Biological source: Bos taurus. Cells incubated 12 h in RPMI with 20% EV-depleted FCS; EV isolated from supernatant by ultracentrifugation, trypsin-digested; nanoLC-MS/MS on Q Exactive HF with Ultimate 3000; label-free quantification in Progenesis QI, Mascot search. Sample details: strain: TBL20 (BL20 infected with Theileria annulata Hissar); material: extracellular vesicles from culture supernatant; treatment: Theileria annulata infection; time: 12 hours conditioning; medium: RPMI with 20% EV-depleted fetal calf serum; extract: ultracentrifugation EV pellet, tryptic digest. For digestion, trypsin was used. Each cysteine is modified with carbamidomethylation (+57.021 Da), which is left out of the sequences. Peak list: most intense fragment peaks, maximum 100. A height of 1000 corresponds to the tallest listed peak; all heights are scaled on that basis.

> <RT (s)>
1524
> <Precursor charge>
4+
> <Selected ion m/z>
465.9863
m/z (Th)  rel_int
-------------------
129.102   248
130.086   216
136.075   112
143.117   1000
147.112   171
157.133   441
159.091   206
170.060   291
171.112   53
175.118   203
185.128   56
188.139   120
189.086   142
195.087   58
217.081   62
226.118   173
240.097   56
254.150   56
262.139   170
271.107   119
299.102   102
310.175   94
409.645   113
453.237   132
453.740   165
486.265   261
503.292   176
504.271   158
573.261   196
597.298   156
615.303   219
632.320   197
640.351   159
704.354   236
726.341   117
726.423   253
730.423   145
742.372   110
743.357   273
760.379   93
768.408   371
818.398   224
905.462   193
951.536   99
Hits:
1. ALSEQAEVQHGAHSAVAR 90%
Modified residues: none
Precursor error: -4.1 ppm
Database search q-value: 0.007
Observed mass: 1859.916 Da
Fragment matches:
y1+	175.118
y5+	503.292
y6+	640.351
y8+	768.408
y9+	905.462
y9++	453.237
y17+++	597.298
b2+	185.128
y5-NH3+	486.265
b3-H2O+	254.150
a2+	157.133